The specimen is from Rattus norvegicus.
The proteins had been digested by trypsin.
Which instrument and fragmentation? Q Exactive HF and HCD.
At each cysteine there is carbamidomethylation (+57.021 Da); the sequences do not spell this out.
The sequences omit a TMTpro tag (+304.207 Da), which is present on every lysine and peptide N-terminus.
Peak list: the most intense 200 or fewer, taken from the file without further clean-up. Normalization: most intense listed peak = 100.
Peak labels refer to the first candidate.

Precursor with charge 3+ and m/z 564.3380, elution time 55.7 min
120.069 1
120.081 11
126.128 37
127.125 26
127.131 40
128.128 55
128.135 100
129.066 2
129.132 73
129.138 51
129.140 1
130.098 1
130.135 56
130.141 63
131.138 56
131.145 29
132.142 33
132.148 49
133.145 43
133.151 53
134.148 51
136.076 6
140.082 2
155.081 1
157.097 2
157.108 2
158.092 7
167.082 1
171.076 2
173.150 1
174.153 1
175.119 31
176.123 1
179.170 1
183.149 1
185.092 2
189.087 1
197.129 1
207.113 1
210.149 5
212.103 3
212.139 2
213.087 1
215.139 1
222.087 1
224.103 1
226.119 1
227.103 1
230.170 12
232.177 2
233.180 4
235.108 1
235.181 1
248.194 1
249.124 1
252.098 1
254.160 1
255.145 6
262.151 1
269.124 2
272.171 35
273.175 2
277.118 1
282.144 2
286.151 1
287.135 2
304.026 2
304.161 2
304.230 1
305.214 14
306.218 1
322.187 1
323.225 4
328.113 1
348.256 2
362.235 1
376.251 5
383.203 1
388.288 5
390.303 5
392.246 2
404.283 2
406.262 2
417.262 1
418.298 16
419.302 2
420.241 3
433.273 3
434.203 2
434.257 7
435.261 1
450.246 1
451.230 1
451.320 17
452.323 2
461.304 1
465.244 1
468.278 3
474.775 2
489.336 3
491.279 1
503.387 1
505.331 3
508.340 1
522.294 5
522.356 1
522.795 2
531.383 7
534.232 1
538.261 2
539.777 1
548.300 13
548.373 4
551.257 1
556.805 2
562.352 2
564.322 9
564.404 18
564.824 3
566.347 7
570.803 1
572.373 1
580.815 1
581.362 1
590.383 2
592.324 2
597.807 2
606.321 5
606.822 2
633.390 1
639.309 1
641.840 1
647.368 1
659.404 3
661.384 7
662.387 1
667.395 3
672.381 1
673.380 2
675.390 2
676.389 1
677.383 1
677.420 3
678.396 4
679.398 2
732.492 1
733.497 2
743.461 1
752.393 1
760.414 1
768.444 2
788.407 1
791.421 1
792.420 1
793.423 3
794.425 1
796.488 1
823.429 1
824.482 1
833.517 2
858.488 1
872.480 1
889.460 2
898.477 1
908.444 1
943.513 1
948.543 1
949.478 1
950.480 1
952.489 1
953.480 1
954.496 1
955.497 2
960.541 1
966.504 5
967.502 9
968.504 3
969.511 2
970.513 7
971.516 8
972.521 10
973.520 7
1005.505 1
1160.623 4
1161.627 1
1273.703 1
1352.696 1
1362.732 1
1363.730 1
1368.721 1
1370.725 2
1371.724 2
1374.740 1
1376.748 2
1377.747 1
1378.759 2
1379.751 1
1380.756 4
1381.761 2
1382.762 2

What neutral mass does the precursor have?
Result 1689.992 Da; calc: (m/z − 1.00728) × 3.

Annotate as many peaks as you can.
126.128 = tag reporter; 127.125 = tag reporter; 127.131 = tag reporter; 128.128 = tag reporter; 128.135 = tag reporter; 129.132 = tag reporter; 129.138 = tag reporter; 129.140 = tag reporter; 130.135 = tag reporter; 130.141 = tag reporter; 131.138 = tag reporter; 131.145 = tag reporter; 132.142 = tag reporter; 132.148 = tag reporter; 133.145 = tag reporter; 133.151 = tag reporter; 134.148 = tag reporter; 157.108 = y1-H2O; 158.092 = y1-NH3; 175.119 = y1; 176.123 = y1 13C; 254.160 = y2-H2O; 255.145 = y2-NH3; 272.171 = y2; 273.175 = y2 13C; 305.214 = intact tag; 306.218 = intact tag 13C; 328.113 = int(PDD); 383.203 = y3-H2O; 390.303 = a1; 417.262 = y4++; 418.298 = b1; 419.302 = b1 13C; 474.775 = y5++; 503.387 = a2; 531.383 = b2; 580.815 = y7++; 659.404 = int(KEP); 677.383 = int(DKE); 743.461 = b4; 760.414 = int(PDDK); 833.517 = y4; 858.488 = b5; 889.460 = int(PDDKE); 948.543 = y5; 1160.623 = y7; 1161.627 = y7 13C; 1273.703 = y8

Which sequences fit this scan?
LLPDDKEPR
Match probability: 99%

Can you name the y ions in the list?
y1, y2, y4, y5, y7 and y8.